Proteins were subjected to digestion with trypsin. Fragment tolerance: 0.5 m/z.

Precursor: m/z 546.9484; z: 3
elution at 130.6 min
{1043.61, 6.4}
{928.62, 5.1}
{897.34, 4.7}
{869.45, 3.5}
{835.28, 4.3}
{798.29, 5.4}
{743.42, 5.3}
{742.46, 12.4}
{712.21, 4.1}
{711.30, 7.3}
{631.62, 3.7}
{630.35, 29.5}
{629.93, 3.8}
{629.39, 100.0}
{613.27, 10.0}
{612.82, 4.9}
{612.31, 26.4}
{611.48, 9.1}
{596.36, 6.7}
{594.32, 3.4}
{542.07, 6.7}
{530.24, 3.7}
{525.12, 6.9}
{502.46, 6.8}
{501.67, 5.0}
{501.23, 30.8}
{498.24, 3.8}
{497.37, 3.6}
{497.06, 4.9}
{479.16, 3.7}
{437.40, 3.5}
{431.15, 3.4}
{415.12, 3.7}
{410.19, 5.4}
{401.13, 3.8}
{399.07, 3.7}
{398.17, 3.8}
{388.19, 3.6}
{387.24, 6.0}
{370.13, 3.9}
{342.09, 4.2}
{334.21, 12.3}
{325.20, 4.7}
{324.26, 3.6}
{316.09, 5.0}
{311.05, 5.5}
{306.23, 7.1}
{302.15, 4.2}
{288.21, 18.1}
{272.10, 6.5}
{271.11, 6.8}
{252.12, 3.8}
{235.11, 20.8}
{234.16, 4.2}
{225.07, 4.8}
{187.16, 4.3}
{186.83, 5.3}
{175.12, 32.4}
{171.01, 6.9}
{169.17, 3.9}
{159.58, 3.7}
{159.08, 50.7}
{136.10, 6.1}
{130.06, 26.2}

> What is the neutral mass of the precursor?
1637.823 Da, calculated as (m/z − 1.00728) × 3.

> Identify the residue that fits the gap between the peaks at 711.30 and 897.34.
Subtraction gives 186.04, which matches the residue mass of tryptophan (W) (186.08).

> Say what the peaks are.
imm Y 136.10
imm W 159.08
b2-H2O 169.17
y1 175.12
b2 187.16
y2 288.21
b3-H2O 316.09
b3 334.21
y3 387.24
b4-H2O 479.16
y4 501.23
b5 596.36
y5-H2O 611.48
y5-NH3 612.31
y5 629.39
b6 711.30
b6 iso1 712.21
y6 742.46
y6 iso1 743.42
b7 897.34
y7 928.62
y8 1043.61

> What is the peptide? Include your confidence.
  VSM(+15.99)YVDWIQNVLR: 0.99

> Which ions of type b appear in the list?
b2, b3, b5, b6 and b7.

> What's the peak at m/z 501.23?
The peak at m/z 501.23 belongs to y4, i.e. the last 4 residues (NVLR), charge 1+.